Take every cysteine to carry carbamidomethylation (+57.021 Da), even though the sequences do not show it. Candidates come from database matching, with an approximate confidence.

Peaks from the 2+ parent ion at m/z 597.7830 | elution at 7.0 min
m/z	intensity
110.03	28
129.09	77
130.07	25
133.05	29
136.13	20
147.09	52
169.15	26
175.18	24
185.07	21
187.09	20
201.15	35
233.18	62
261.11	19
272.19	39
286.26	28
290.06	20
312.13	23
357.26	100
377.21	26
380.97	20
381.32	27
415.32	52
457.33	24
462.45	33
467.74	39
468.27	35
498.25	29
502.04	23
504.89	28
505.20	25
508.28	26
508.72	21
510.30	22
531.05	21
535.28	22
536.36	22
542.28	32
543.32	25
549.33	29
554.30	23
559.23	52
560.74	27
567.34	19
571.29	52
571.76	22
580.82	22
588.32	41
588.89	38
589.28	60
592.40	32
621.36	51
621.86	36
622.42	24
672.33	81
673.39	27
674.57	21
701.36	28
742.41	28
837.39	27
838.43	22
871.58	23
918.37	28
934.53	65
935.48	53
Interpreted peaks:
175.18	y1
290.06	y2
510.30	y4
837.39	y7
934.53	y8
467.74	y8++
261.11	b2
742.41	b7
233.18	a2
588.89	parent-H2O++
136.13	imm. Y
Putative peptide: M(ox)LPAQQGYDR
Estimated probability: 98%
Modifications: oxidation on M1; Precursor error: +1.3 ppm; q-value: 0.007; Organism: Nitrosopumilus maritimus

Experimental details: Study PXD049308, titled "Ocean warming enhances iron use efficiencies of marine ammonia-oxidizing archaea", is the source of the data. The sample material stems from Nitrosopumilus maritimus SCM1. Conditions of this sample: strain: SCM1; material: whole cells; medium: trace metal clean medium with 1 mM ammonia. The proteins underwent trypsin digestion. The instrument in this experiment was Orbitrap Fusion. MS2 resolution: low (0.5 m/z tolerance).